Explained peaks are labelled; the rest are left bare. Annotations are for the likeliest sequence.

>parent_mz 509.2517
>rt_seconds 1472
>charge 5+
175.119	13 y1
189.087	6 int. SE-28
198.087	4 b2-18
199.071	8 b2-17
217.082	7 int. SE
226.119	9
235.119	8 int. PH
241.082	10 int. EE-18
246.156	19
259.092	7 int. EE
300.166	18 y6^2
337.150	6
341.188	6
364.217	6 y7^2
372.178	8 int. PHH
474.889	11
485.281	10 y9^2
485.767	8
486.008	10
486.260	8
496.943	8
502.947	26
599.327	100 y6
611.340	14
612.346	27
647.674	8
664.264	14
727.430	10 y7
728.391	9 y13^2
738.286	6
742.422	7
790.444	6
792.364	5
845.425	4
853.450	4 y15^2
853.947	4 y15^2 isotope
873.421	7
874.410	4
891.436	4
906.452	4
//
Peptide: QSEEEPHHLEEVENKKPGGNVR, probability 90%
Modifications: none
Molecular formula: C106H168N34O39
Theoretical neutral mass: 2541.2208 Da
Share of listed intensity explained: 51%
Bonds covered: 6 of 21
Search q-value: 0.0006
Observed mass: 2541.222 Da
Residues whose order the peaks leave open: Q1-H7, H8-L9, E10-E13, N14-K15, P17-V21

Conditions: The biological material was derived from Mus musculus. Conditions of this sample: material: nuclear extract; extract: GFP-trap immunoprecipitate. The proteins underwent trypsin digestion. MS/MS on Q Exactive HF-X, fragmentation by HCD.